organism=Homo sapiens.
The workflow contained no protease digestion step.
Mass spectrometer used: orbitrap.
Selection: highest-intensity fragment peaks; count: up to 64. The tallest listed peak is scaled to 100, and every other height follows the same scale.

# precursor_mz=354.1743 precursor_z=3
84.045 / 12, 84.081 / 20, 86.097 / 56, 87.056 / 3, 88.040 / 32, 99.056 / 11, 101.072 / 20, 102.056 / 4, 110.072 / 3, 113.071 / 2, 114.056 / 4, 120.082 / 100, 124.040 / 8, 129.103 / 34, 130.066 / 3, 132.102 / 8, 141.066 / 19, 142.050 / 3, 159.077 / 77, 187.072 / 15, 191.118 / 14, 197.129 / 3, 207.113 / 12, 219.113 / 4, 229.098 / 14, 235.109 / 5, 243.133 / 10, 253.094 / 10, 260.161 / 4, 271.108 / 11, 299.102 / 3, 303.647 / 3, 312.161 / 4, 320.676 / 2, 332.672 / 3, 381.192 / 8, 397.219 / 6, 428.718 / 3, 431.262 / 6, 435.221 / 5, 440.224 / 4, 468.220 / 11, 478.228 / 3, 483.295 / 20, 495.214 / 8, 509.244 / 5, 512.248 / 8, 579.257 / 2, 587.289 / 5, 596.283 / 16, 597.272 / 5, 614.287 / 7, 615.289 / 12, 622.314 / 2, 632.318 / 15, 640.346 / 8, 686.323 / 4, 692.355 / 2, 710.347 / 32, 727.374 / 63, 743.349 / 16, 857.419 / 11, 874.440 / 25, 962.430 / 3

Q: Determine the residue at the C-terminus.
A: Residue: leucine or isoleucine (L/I).

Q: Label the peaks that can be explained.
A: 84.05 -> Imm-Q-NH3, 84.08 -> Imm-K-NH3, 86.10 -> Imm-L/I, 88.04 -> a1, 101.07 -> Imm-Q, 110.07 -> Imm-H, 120.08 -> Imm-F, 132.10 -> y1, 159.08 -> a2, 187.07 -> b2, 191.12 -> internal-AF-CO, 207.11 -> internal-FS-CO, 219.11 -> internal-AF, 235.11 -> internal-FS, 243.13 -> y2-NH3, 253.09 -> internal-DH, 260.16 -> y2, 312.16 -> y5-NH3 2+, 320.68 -> y5 2+, 381.19 -> internal-KDH, 397.22 -> y3, 428.72 -> y7-H2O 2+, 468.22 -> internal-SKDH, 478.23 -> internal-FSKD, 509.24 -> internal-KDHQ, 512.25 -> y4, 640.35 -> y5, 710.35 -> y6-NH3, 727.37 -> y6, 857.42 -> y7-NH3, 874.44 -> y7

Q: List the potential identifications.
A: DAFSKDHQL
Probability: 0.99

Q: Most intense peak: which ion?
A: The ion Imm-F accounts for m/z 120.082: the immonium ion of phenylalanine.

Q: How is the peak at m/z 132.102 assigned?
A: The m/z 132.102 peak is y1, meaning the last residue (L), charge 1+.